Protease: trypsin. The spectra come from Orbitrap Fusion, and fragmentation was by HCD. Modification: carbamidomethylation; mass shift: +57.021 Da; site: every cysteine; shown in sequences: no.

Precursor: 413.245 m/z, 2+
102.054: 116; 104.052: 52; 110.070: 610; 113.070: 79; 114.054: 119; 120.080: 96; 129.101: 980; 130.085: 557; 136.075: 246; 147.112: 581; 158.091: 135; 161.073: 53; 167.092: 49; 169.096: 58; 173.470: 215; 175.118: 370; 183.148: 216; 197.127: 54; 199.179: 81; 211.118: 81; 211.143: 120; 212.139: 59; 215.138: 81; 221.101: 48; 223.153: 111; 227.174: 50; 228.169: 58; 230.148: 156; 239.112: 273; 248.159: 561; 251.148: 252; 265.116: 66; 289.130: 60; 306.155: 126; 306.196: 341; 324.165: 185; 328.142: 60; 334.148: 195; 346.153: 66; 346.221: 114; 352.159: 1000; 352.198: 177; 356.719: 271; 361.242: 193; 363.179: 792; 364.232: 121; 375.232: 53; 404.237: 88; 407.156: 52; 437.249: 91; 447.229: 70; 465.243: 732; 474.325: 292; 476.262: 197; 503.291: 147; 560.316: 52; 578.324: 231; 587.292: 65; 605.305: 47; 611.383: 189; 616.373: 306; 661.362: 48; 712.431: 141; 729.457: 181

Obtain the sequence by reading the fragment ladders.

Precursor: m/z 413.245; charge: 2+; neutral mass: 824.475 Da.

y ladder from the C-terminus, baseline water + proton = 19.018:
y1 147.112: +128.094 = K
y2 248.159: +101.047 = T
y3 361.242: +113.083 = L/I
y4 474.325: +113.083 = L/I
y5 611.383: +137.058 = H
y6 712.431: +101.048 = T
MH+ exceeds the last y ion by 113.05, corresponding to A with the terminal +42.01

The b-ion series, read from the N-terminus, with a start of 1.007 (one proton):
b1 114.054: +113.047 = A with the terminal +42.01
b3 352.159: +238.105 = tentatively H + T, order unknown
b4 465.243: +113.084 = L/I
b5 578.324: +113.081 = L/I
From the final b ion to the whole peptide (MH+ minus water): 229.15 = tentatively K + T, order unknown

The peptide assignment is (+42.01)-ATHLITK, for which the calculated mass is 824.476 Da. These steps cannot tell L from I.

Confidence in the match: 99%
Annotated peaks: imm(H) = 110.07; b1+ = 114.05; y1-H2O+ = 129.10; y1-NH3+ = 130.09; y1+ = 147.11; int. IT-H2O = 197.13; int. LI-CO = 199.18; int. TH-CO = 211.12; int. IT = 215.14; int. TH-H2O = 221.10; int. HL-CO = 223.15; int. LI = 227.17; y2-H2O+ = 230.15; int. TH = 239.11; y2+ = 248.16; int. HL = 251.15; y5++ = 306.20; a3+ = 324.17; b3-H2O+ = 334.15; b3+ = 352.16; int. THL = 352.20; y6++ = 356.72; y3+ = 361.24; int. HLI = 364.23; precursor-H2O++ = 404.24; a4+ = 437.25; b4-H2O+ = 447.23; b4+ = 465.24; y4+ = 474.33; b5-H2O+ = 560.32; b5+ = 578.32; y5+ = 611.38; b6-H2O+ = 661.36; y6+ = 712.43